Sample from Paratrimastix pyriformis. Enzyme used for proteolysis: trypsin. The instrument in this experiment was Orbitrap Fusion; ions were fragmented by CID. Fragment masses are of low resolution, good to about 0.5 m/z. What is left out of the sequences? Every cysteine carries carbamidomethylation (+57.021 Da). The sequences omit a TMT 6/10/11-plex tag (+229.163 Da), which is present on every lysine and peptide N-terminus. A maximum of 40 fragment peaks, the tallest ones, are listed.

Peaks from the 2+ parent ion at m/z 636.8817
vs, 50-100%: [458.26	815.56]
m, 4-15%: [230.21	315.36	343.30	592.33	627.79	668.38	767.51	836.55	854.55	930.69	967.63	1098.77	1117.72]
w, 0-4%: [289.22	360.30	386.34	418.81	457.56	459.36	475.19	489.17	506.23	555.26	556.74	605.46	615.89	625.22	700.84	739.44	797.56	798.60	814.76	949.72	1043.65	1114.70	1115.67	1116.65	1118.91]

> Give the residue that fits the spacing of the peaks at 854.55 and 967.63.
The difference is 113.08, which corresponds to leucine or isoleucine (L/I), residue mass 113.08.

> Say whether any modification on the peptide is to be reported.
No, none.

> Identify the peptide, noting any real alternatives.
1. IDPLVSLMR: confident

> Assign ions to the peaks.
315.36: a1, 343.30: b1, 458.26: b2, 459.36: b2 isotope, 506.23: y4, 668.38: b4, 767.51: b5, 815.56: y7, 836.55: b6-H2O, 854.55: b6, 930.69: y8, 949.72: b7-H2O, 967.63: b7, 1098.77: b8

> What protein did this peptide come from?
26S proteasome regulatory subunit 8 (PAPYR_6865, A0ABQ8UED2), residues 112 to 120.

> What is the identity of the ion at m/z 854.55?
The identity of the m/z 854.55 peak is b6: the first 6 residues (IDPLVS), charge 1+.

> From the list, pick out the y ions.
y4, y7 and y8.